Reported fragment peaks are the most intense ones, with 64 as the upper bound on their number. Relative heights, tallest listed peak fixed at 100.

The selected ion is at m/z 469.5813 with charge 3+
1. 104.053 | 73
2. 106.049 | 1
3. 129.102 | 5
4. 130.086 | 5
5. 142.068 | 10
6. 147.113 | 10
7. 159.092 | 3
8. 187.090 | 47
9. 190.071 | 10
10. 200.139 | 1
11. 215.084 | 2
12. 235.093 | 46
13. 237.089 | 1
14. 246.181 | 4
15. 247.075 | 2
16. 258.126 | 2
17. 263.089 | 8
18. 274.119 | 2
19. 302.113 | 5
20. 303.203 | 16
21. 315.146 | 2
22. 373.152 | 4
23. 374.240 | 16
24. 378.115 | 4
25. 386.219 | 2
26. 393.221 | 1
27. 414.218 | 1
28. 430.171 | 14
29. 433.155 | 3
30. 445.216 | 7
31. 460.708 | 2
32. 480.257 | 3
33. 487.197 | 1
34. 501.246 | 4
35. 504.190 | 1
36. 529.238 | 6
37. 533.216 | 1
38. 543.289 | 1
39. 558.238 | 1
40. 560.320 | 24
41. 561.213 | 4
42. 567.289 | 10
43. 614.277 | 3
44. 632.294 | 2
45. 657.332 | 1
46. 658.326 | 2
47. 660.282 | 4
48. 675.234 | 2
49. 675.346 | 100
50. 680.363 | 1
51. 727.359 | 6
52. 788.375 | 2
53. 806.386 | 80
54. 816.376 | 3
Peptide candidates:
* KDASPDLISSAFR (0.90)
Modifications: none | Calculated mass: 1405.7201 Da | Explained intensity: 4% | Cleavages seen: 5 of 12 | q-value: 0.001 | Protein match: Uncharacterized protein (Amuc_0126, B2ULS6) | Species: Akkermansia muciniphila | Observed mass: 1405.722 Da | Residues whose order the peaks leave open: K1-D6, A11-R13
Fragment annotation: y5 = 567.289 | b7 = 727.359 | b6 = 614.277 | y4 = 480.257 | y6 = 680.363 | y3 = 393.221
Probable second peptide in the scan: MMDWAGVK (2+, m/z 469.22): y1 = 147.113 | y2 = 246.181 | b2 = 263.089 | y3 = 303.203 | y4 = 374.240 | b3 = 378.115 | y5 = 560.320 | y6 = 675.346 | y7 = 806.386

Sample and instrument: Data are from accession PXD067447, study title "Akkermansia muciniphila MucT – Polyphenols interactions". The origin of the sample is Akkermansia muciniphila ATCC BAA-835. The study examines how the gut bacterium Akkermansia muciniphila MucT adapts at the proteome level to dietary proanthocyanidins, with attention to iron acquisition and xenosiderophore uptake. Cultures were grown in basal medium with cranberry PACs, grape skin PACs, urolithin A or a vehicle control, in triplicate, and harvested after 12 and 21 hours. Conditions of this sample: strain: MucT (ATCC BAA-835); material: cells; medium: basal medium; treatment: vehicle control; time: 21 h. The proteins were cleaved with trypsin. Recorded with HCD fragmentation (instrument: Orbitrap Exploris 480).